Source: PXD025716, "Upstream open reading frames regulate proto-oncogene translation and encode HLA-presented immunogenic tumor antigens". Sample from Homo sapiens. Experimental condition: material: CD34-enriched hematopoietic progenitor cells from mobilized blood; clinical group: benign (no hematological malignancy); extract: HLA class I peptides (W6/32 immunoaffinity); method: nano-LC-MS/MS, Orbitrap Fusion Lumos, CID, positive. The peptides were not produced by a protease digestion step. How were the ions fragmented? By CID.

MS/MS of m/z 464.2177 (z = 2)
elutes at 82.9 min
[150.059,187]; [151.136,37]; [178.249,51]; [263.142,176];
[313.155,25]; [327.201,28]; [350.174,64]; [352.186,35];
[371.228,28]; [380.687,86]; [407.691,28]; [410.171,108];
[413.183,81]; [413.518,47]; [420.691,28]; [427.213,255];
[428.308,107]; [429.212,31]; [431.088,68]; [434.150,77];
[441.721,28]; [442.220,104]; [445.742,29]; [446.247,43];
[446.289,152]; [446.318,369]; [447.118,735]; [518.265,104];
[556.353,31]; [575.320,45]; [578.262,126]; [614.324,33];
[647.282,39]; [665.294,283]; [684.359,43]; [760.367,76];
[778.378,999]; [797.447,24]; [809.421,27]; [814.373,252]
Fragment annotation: 150.059 (y1+ +M) | 263.142 (y2+ +I) | 350.174 (y3+ +S) | 518.265 (y5+ +PA) | 410.171 (b3+ +FFD) | 578.262 (b5+ +PA) | 665.294 (b6+ +S) | 778.378 (b7+ +I) | 647.282 (b6-H2O+) | 760.367 (b7-H2O+)
Candidate peptides:
#1 FFDPASIM	99%
Mods: none; Chemical formula: C44H62N8O12S; Share of listed intensity explained: 42%; Backbone bonds with an ion: 4 of 7; Protein: Cohesin subunit SA-2 (STAG2, Q8N3U4); Position in protein: 1214-1221